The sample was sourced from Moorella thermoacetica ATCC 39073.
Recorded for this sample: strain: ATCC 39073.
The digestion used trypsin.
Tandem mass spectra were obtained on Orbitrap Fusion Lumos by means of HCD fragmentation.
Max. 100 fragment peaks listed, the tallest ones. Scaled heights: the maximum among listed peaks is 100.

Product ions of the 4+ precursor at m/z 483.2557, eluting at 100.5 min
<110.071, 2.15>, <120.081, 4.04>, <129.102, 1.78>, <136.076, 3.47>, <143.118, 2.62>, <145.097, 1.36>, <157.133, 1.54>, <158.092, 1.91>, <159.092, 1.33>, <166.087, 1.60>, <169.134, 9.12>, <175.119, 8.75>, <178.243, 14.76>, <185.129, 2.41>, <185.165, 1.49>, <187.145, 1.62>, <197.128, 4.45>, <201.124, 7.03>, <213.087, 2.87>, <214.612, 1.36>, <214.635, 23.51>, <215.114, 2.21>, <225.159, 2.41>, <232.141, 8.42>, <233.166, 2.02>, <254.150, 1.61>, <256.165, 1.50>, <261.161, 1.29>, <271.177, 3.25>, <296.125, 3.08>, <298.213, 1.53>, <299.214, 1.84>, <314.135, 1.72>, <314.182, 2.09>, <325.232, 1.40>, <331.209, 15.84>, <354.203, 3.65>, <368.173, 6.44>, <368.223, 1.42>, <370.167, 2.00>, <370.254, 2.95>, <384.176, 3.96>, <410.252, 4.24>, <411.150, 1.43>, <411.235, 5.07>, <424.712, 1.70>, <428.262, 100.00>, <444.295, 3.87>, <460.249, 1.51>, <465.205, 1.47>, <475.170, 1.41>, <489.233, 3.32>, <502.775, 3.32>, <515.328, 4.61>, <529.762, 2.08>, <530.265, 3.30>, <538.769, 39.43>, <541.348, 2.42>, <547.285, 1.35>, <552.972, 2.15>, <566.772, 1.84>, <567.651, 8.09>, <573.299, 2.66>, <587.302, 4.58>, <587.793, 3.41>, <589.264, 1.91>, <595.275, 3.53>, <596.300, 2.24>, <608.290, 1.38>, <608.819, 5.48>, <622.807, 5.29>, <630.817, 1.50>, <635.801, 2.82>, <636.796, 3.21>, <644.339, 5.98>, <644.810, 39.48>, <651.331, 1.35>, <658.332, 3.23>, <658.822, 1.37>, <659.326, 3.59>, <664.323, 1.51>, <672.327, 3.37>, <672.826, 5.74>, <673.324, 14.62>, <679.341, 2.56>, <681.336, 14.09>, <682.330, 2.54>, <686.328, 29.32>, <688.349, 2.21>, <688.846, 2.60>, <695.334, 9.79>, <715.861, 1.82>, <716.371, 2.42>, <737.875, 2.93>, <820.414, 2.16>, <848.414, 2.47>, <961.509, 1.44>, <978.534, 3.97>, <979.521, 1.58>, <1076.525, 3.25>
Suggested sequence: VGIGQIEIIDPDTLPVGR plus a calcium ion in place of two protons (+37.947 Da), site not determined (0.40)
Precursor neutral mass: 1928.994 Da
Fragment annotation: 129.102 -> a2, 158.092 -> y1-NH3, 175.119 -> y1, 214.635 -> y4++, 215.114 -> y2-NH3, 232.141 -> y2, 254.150 -> int. PVG, 271.177 -> y5++, 296.125 -> int. PDT-H2O, 314.135 -> int. PDT, 314.182 -> y3-NH3, 331.209 -> y3, 410.252 -> y4-H2O, 411.235 -> y4-NH3, 428.262 -> y4, 541.348 -> y5, 672.826 -> y12-H2O++, 673.324 -> y12-NH3++, 848.414 -> b8, 961.509 -> b9, 1076.525 -> b10